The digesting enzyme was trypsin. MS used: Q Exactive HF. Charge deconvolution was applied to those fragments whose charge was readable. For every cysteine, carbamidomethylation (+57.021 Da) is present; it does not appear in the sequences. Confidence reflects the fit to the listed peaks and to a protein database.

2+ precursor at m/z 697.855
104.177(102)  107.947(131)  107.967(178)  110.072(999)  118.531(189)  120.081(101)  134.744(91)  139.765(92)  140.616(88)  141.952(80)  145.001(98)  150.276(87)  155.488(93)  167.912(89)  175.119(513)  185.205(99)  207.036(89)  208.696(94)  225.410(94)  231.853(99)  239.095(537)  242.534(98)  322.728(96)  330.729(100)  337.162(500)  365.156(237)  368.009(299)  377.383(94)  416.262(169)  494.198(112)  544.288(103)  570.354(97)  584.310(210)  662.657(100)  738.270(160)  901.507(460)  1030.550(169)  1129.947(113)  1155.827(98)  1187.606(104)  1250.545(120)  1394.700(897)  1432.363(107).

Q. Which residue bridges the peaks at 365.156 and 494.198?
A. Between the peaks lies a gap of 129.042, matching glutamate (E), for which the residue mass is 129.043.

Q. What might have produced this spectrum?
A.
1. [+42.0106]-ANHEDEIKQLR [99%]

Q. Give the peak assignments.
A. 110.072 immonium H | 175.119 y1 | 337.162 a3 | 365.156 b3 | 416.262 y3 | 494.198 b4 | 584.310 y9^2 | 738.270 b6 | 901.507 y7 | 1030.550 y8 | 1394.700 prec

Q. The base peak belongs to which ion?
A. m/z 110.072 corresponds to immonium H, i.e. the immonium ion of histidine.

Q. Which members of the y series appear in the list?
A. y1, y3, y7, y8 and y9.

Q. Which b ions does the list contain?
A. b3, b4 and b6.

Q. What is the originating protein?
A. OTTMUSG00000019138 protein (Gm10439, Q32MH1), residues 2 to 12.